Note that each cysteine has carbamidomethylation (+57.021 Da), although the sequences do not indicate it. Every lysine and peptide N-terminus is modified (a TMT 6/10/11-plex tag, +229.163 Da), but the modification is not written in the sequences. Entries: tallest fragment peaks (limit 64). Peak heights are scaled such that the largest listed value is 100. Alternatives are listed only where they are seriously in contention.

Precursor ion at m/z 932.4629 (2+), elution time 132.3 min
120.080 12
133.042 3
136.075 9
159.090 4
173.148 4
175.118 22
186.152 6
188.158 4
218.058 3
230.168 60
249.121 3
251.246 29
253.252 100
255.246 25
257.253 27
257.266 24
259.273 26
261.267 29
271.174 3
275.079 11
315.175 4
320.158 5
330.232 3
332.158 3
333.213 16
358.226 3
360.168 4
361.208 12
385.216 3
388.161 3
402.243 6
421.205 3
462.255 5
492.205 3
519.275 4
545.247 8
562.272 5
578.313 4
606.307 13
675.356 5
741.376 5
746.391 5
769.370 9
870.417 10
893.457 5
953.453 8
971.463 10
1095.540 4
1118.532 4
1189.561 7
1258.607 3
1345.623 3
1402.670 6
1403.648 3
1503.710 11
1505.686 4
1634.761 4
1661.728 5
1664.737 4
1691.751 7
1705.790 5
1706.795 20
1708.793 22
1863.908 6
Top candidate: MTGSYTTFAICGGIR (99%)
PTMs: only the fixed ones; Molecular formula: C78[13C]4H131N20[15N]O24S2; Error: -5.9 ppm; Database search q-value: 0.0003; Protein match: 40S ribosomal protein S21 (MGAL_10B049522, A0A8B6CK63); Protein positions: 46-60; Protein's organism: Mytilus galloprovincialis; Neutral mass: 1862.911 Da
Peaks accounted for: 175.118 (y1), 402.243 (y4), 562.272 (y5), 675.356 (y6), 746.391 (y7), 893.457 (y8), 1258.607 (y11), 1402.670 (y13), 1503.710 (y14), 361.208 (b1), 462.255 (b2), 519.275 (b3), 606.307 (b4), 769.370 (b5), 870.417 (b6), 971.463 (b7), 1118.532 (b8), 1189.561 (b9), 271.174 (y2-NH3), 385.216 (y4-NH3), 545.247 (y5-NH3), 953.453 (b7-H2O), 333.213 (a1), 578.313 (a4), 741.376 (a5), 1863.908 (precursor), 275.079 (internal-CGG), 320.158 (internal-TFA), 388.161 (internal-ICGG), 421.205 (internal-TTFA), 120.080 (immonium F), 133.042 (immonium C(cam)), 136.075 (immonium Y), 230.168 (tag ion)

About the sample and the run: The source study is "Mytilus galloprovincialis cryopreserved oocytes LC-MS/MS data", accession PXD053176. Organism(s): Mytilus galloprovincialis. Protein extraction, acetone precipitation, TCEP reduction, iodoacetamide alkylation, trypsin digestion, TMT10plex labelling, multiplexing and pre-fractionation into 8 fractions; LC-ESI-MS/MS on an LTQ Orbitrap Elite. Sample details: material: oocytes; multiplexed conditions: seawater control, DMSO 1.5 M, ethylene glycol 1.5 M, each cryoprotectant with flash freezing or monitored slow freezing; fraction: 7. Digestion was done with trypsin. These spectra were measured on LTQ Orbitrap Elite.